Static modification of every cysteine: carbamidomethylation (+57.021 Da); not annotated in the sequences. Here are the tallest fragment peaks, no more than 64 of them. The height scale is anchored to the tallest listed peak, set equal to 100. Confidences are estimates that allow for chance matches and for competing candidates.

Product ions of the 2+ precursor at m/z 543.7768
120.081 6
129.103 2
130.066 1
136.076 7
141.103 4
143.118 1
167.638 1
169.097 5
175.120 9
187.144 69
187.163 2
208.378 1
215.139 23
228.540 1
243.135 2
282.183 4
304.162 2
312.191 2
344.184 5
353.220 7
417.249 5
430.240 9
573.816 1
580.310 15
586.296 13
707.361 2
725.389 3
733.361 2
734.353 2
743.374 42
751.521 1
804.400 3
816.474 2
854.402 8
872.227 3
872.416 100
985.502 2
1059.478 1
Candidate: TLEYYLER
ID confidence: 0.99
Close rivals: none in contention
Theoretical neutral mass: 1085.5393 Da | Mass error: -0.3 ppm | Explained intensity: 78% | Bonds covered: 7 of 7 | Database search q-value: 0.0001 | Protein: ATP-dependent RNA helicase DHX30-like (LOC113499703, A0A7E5W767) | Position in protein: 1016-1023 | Observed mass: 1085.539 Da | Residues the ladder does not order: none
Peak labels: y1+ (175.120), y2+ (304.162), y3+ (417.249), y4+ (580.310), y5+ (743.374), y6+ (872.416), y7+ (985.502), b2+ (215.139), b3+ (344.184), y6-H2O+ (854.402), a2+ (187.144), internal LE (243.135), Y immonium (136.076)

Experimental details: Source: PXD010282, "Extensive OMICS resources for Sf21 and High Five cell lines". Organisms in this study: Spodoptera frugiperda and Trichoplusia ni. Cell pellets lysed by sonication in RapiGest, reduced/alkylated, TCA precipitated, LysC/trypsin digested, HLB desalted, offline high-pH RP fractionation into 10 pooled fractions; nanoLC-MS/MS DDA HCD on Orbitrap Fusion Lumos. Cleaved with trypsin. Where isotope peaks gave a fragment's charge, it was converted to its singly charged m/z.